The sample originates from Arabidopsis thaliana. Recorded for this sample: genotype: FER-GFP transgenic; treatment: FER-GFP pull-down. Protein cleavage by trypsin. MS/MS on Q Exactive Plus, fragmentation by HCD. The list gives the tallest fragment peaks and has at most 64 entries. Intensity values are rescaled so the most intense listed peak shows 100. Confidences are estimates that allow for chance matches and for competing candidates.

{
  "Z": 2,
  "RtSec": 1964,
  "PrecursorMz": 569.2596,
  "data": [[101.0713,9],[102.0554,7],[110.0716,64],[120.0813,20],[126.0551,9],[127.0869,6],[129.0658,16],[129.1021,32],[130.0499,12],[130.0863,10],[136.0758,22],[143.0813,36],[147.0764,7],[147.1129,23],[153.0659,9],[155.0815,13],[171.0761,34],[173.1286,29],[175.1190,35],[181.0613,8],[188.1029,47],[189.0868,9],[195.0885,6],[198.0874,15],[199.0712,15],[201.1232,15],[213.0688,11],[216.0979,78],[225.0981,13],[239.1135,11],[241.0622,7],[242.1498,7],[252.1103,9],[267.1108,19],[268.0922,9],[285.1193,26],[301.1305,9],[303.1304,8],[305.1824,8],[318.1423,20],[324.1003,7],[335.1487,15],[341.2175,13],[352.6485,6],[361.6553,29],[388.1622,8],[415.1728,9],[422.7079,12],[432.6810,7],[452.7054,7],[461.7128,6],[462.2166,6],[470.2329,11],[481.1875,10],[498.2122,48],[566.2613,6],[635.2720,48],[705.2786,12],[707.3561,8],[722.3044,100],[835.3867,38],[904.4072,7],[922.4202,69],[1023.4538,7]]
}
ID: NTSLSHYC(+57.02)R, near certain
Molecular formula: C46H72N16O16S
Error: +1.2 ppm
Share of listed intensity explained: 69%
Bond coverage: 7 of 8
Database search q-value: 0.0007
Protein: Ribulose bisphosphate carboxylase large chain (rbcL, O03042)
Position in protein: 277-285
Observed mass: 1136.505 Da
Specificity: one end was not made by the enzyme
Ions assigned:
722.30 → y5
216.10 → b2
922.42 → y7
110.07 → H immonium
498.21 → y3
635.27 → y4
188.10 → a2
835.39 → y6
175.12 → y1
171.08 → int TS-H2O
173.13 → int SL-CO
361.66 → y5++
285.12 → b3-H2O
136.08 → Y immonium
318.14 → y4++
201.12 → int SL
199.07 → b2-NH3
335.15 → y2
198.09 → b2-H2O
225.10 → int SH
705.28 → y5-NH3
481.19 → y3-NH3
189.09 → int TS
301.13 → int HY
388.16 → int SHY
303.13 → b3
452.71 → y7-H2O++
324.10 → int YC(+57.02)
904.41 → y7-H2O
352.65 → y5-H2O++
462.22 → y7++ isotope
461.71 → y7++